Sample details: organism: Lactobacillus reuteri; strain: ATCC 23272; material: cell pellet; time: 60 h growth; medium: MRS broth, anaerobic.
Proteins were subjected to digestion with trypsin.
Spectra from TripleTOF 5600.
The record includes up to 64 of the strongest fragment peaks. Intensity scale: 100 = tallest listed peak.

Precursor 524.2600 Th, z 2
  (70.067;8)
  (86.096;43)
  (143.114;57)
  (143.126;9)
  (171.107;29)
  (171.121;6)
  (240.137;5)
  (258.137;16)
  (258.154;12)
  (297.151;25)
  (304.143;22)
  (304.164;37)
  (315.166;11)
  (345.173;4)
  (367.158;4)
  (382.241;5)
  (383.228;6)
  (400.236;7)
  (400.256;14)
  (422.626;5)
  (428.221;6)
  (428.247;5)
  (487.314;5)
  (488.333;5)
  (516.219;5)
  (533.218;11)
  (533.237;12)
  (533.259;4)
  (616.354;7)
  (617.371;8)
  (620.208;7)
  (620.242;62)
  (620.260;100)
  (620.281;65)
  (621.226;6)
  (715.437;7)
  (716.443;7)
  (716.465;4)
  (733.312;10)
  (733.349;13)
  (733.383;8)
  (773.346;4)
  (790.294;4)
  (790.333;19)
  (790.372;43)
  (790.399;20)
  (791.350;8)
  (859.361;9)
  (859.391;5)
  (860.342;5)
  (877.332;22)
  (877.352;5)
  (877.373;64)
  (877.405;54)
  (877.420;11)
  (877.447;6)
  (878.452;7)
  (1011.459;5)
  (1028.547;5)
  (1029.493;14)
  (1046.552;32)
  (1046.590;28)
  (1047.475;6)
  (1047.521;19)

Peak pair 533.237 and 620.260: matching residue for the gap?
The distance between the peaks is 87.023, which fits the residue mass of serine (S), 87.032.

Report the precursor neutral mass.
Mass (neutral) 1046.505 Da, computed as (m/z − 1.00728) × 2.

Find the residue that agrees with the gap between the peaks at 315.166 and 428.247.
gap=113.081; residue=leucine or isoleucine (L/I); residue mass=113.084

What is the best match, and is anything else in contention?
  GLSGISNDER [confident]

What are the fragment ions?
86.096 [Imm-L/I], 143.114 [a(2)], 171.107 [b(2)], 240.137 [b(3)-H2O], 258.137 [b(3)], 297.151 [b(4)-H2O], 304.164 [y(2)], 315.166 [b(4)], 345.173 [int. SGIS], 400.256 [a(5)], 428.247 [b(5)], 516.219 [y(4)-NH3], 533.237 [y(4)], 620.260 [y(5)], 733.349 [y(6)], 773.346 [y(7)-NH3], 790.372 [y(7)], 859.391 [y(8)-H2O], 860.342 [y(8)-NH3], 877.405 [y(8)]

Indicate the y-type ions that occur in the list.
y2, y4, y5, y6, y7 and y8.

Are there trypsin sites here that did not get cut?
No missed sites.

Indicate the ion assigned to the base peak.
The peak at m/z 620.260 comes from y(5), that is, the last 5 residues (SNDER), charge 1+.

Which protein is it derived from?
Acetate kinase (ackA, A5VM98, Limosilactobacillus reuteri), residues 274 to 283.